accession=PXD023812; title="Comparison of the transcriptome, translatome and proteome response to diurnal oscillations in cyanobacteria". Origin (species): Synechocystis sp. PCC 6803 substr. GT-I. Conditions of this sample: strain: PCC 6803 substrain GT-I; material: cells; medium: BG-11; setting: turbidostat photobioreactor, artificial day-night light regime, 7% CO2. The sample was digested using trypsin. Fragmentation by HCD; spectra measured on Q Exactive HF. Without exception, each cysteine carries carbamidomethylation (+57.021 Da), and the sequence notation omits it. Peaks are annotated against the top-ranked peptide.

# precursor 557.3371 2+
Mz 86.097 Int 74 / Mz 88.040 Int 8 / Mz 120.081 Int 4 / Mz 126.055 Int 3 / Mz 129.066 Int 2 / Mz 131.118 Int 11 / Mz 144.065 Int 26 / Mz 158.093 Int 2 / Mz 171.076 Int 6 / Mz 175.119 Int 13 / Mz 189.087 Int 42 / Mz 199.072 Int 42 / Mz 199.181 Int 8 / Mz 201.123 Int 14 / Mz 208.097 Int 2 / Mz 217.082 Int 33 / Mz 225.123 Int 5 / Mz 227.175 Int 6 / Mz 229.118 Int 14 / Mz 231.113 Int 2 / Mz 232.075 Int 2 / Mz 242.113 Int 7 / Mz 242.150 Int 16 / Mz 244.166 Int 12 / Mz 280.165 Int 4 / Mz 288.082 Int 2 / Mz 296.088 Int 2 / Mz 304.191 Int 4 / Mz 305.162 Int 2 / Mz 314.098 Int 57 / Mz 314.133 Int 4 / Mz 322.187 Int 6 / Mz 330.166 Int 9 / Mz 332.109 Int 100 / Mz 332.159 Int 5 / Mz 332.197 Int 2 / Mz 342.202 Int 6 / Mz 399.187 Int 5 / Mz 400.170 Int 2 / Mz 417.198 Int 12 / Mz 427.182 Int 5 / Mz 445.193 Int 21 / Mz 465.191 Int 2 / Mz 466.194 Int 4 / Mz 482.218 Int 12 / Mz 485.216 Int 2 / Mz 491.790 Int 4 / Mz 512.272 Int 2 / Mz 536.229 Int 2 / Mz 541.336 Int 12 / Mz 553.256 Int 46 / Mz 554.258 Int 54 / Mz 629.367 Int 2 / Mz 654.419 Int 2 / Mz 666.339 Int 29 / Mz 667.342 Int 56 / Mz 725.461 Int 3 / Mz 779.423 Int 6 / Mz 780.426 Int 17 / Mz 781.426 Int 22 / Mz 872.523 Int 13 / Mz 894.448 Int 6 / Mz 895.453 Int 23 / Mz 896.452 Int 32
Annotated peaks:
244.166  y2
541.336  y5
654.419  y6
725.461  y7
872.523  y8
242.150  b2
491.790  y9-H2O^2
225.123  b2-NH3
86.097  L/I immonium
120.081  F immonium
Call: IQFALPSIPK
ID confidence: 0.98
Monoisotopic mass: 1112.6594 Da
Precursor mass error: +0.2 ppm
Protein: peptidylprolyl isomerase (slr0208, Q55780)
Protein's organism: Synechocystis sp.
Observed mass: 1112.660 Da
Residues the ladder does not order: I1-Q2, P6-I8, P9-K10
Likely also present: DTDLLACFR (2+), giving y1 175.119, b2 217.082, y2 322.187, b3 332.109, b4 445.193, y3 482.218, y4 553.256, y5 666.339, y6 779.423, y7 894.448